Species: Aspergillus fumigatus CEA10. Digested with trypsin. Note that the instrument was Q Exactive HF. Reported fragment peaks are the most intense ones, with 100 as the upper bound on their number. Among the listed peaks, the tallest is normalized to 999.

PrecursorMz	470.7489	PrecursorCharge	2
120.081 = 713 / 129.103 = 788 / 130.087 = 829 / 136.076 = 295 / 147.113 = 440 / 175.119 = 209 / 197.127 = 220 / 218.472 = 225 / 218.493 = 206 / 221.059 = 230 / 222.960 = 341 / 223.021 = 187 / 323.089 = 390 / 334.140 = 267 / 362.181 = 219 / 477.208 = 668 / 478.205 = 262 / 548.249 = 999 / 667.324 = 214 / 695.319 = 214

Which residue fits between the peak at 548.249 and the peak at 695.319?
The difference is 147.070, which corresponds to phenylalanine (F), residue mass 147.068.

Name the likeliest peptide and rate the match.
[Gln->pyro-Glu]-QIHDAFVK (0.98)

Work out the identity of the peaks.
120.08 [immonium F]; 129.10 [y1-H2O]; 130.09 [y1-NH3]; 147.11 [y1]; 197.13 [a2]; 334.14 [int(DAF)]; 362.18 [b3]; 477.21 [b4]; 548.25 [b5]; 667.32 [a6]; 695.32 [b6]

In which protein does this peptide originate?
Uncharacterized protein (KXV57_006215, A0A229W892), residues 660 to 667.